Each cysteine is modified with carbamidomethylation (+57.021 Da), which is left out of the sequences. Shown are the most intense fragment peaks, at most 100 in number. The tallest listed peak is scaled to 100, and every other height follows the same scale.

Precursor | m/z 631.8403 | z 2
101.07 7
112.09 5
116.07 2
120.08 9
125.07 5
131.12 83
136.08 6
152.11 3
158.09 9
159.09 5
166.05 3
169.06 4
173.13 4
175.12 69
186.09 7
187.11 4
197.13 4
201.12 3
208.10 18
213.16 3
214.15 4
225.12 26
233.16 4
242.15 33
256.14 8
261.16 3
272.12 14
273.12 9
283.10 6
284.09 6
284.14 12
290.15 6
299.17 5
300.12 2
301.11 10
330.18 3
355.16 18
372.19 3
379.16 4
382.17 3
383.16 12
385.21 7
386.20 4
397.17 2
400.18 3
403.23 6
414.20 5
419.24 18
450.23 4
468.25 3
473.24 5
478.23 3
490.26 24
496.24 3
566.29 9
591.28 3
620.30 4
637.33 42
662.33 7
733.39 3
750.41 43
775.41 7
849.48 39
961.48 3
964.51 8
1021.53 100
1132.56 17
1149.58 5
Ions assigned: 101.07 -> imm(Q), 112.09 -> imm(R-NH3), 120.08 -> imm(F), 158.09 -> y1-NH3+, 173.13 -> int. SL-CO, 175.12 -> y1+, 186.09 -> int. QG, 201.12 -> int. SL, 213.16 -> int. VL, 214.15 -> a2+, 225.12 -> b2-NH3+, 233.16 -> int. LF-CO, 242.15 -> b2+, 261.16 -> int. LF, 272.12 -> int. GDV, 273.12 -> y2-NH3+, 290.15 -> y2+, 299.17 -> b3+, 301.11 -> int. QGD, 385.21 -> int. GDVL, 386.20 -> y3-NH3+, 397.17 -> b4-NH3+, 400.18 -> int. QGDV, 403.23 -> y3+, 414.20 -> b4+, 473.24 -> y4-NH3+, 490.26 -> y4+, 496.24 -> b5-NH3+, 566.29 -> y10-H2O++, 620.30 -> y5-NH3+, 637.33 -> y5+, 733.39 -> y6-NH3+, 750.41 -> y6+, 849.48 -> y7+, 964.51 -> y8+, 1021.53 -> y9+, 1132.56 -> y10-NH3+, 1149.58 -> y10+
Best hit: LQGDVLFSLDR
P(correct): 99%
Modifications: none
Molecular formula: C56H91N15O18
Precursor error: -0.5 ppm
Explained intensity: 68%
Bond coverage: 10 of 10
Precursor neutral mass: 1261.666 Da
Residues the ladder does not order: none

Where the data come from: Taxonomy: Synechococcus elongatus PCC 7942 = FACHB-805. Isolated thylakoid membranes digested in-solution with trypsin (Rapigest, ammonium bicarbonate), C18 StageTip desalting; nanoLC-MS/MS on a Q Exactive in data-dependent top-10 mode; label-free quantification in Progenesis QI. Recorded for this sample: strain: PCC 7942; material: isolated thylakoid membranes; genotype: wild type; medium: BG11; treatment: growth light (40 µmol photons m-2 s-1); time: 14 days. Enzyme: trypsin. Measurements were performed with Q Exactive as the instrument.